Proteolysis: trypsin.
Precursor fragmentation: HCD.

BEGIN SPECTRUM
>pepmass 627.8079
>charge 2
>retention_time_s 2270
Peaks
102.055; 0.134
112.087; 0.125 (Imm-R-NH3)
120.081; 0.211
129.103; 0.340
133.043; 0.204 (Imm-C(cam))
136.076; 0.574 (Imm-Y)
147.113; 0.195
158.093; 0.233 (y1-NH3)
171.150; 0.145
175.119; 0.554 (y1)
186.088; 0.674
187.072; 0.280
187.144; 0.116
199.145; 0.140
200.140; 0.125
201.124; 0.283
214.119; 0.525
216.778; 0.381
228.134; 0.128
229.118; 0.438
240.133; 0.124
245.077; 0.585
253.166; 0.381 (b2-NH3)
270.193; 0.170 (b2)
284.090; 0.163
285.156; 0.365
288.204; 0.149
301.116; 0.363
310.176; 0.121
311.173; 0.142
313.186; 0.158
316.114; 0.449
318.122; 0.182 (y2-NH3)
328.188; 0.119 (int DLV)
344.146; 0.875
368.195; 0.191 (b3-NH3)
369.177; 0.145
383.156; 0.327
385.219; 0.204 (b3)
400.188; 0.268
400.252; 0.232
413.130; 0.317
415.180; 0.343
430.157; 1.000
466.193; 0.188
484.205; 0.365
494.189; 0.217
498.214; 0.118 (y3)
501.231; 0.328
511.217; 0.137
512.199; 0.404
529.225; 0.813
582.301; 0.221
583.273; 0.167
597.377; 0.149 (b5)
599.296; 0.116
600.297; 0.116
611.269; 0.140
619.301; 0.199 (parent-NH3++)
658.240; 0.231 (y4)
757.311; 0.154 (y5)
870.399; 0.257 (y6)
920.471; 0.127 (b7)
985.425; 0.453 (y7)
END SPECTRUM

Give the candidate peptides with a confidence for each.
LRDLVC(cam)YC(cam)R - 0.99

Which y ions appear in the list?
y1, y3, y4, y5, y6 and y7.